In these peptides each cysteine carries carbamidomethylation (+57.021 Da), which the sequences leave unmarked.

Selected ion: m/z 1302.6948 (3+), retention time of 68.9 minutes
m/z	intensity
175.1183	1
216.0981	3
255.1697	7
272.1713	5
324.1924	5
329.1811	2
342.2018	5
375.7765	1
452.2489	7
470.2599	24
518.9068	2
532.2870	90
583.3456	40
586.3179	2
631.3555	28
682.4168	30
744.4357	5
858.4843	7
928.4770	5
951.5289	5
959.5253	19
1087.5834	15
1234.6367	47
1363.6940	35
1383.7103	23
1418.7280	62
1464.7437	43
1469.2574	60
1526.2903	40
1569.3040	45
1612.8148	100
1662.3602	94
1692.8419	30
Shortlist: {"[Formyl]-LISQIVSSITASLRFDGALNVDLTEFQTNLVPYPR": "highly likely, 85%", "something unlisted": "less likely, 15%"}
Chemical formula: C176H281N45O55; Theoretical neutral mass: 3905.0575 Da; Error: +1.3 ppm; Intensity explained: 91%; Cleavages seen: 20 of 34; Stretches of unproven order: L1-I2, S8-I9, A11-V21, D22-L23, P32-Y33
Peak assignments:
ion	m/z
y1	175.12
internal SQ	216.10
b2	255.17
y2	272.17
b3-H2O	324.19
internal ISQ	329.18
b3	342.20
b4-H2O	452.25
b4	470.26
y4	532.29
b5	583.35
y5	631.36
b6	682.42
y6	744.44
y7	858.48
y8	959.53
y9	1087.58
y10	1234.64
y11	1363.69
y25++	1418.73
y12	1464.74
y26++	1469.26
y28++	1569.30
y29++	1612.81
y30++	1662.36
y14	1692.84

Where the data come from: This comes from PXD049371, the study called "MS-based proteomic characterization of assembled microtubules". Species: Bos taurus. Experimental condition: material: purified brain tubulin; treatment: none (purified tubulin). enzyme=trypsin. The instrument used was Q Exactive HF.